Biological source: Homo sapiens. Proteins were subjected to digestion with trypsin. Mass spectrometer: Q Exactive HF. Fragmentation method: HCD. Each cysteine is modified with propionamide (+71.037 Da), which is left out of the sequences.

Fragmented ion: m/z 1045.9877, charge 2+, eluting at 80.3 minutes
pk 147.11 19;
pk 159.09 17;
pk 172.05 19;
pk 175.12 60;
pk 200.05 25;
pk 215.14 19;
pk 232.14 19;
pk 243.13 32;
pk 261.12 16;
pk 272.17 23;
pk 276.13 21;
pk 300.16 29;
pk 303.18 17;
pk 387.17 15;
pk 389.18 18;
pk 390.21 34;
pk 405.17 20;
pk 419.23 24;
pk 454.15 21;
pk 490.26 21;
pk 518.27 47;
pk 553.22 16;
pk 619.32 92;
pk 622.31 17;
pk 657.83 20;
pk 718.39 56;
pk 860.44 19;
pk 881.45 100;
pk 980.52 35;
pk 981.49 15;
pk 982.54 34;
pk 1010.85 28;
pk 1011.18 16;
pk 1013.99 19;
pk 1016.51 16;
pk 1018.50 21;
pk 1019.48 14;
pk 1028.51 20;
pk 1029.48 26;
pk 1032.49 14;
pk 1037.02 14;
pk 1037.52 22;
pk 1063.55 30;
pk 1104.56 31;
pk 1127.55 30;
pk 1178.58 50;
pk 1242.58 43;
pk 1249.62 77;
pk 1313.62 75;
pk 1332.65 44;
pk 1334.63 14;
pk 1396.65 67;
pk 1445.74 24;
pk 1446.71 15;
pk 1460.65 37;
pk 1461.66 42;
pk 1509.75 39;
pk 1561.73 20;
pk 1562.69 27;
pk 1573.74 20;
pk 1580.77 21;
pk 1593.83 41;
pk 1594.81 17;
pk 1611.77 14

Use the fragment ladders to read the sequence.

The 2+ precursor ion, m/z 1045.9877, has neutral mass 2089.961 Da.

y series read C-terminus first; origin at water plus a proton (19.018):
y1 175.12: +156.10 = R
y2 232.14: +57.02 = G
y3 303.18: +71.04 = A
y4 390.21: +87.03 = S
y6 619.32: +229.11 = a gap (could be Q + T, in either order)
y7 718.39: +99.07 = V
y8 881.45: +163.06 = Y
y9 980.52: +99.07 = V
y10 1127.55: +147.03 = M(+15.99)
y11 1242.58: +115.03 = D
y12 1313.62: +71.04 = A
y13 1460.65: +147.03 = M(+15.99)
What is left from the last y ion to MH+: 630.32 = unidentified residues

b series from the N-terminal end, starting value H+ (1.007):
b2 243.13: +242.12 = a gap (could be E + L/I, or K + N, in either order)
b3 300.16: +57.03 = G
b5 518.27: +218.11 = a gap (could be A + F, in either order)
b? 1573.74: +1055.47 = unidentified residues

b 518.27 plus y 1460.65 differs from the neutral mass plus two protons by 113.06 = L/I
b 1573.74 plus y 619.32 differs from the neutral mass plus two protons by 101.08 = T
b 1573.74 plus y 390.21 differs from the neutral mass plus two protons by 128.03 = Q

What the steps support is {242.12}G{218.11}LM[Oxidation]ADM[Oxidation]VYVTQSAGR; they leave the rest open. L = Leu or Ile.

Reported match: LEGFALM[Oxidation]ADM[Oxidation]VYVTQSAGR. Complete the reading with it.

242.12 Da is LE, whose residues add up to 242.127.
218.11 Da is FA, whose residues add up to 218.106.
Whole peptide: calculated 2089.981 Da, measured 2089.961.

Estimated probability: 90%
Assigned peaks:
y1: 175.12
y2: 232.14
y3: 303.18
y4: 390.21
y6: 619.32
y7: 718.39
y8: 881.45
y9: 980.52
y10: 1127.55
y11: 1242.58
y12: 1313.62
y13: 1460.65
b2: 243.13
b3: 300.16
b5: 518.27
b14: 1573.74
y10-64: 1063.55
y11-64: 1178.58
y12-64: 1249.62
y13-64: 1396.65
y14-64: 1509.75
y15-64: 1580.77
a2: 215.14
a5: 490.26
internal GFA: 276.13
internal EGFA: 405.17
y13 isotope: 1461.66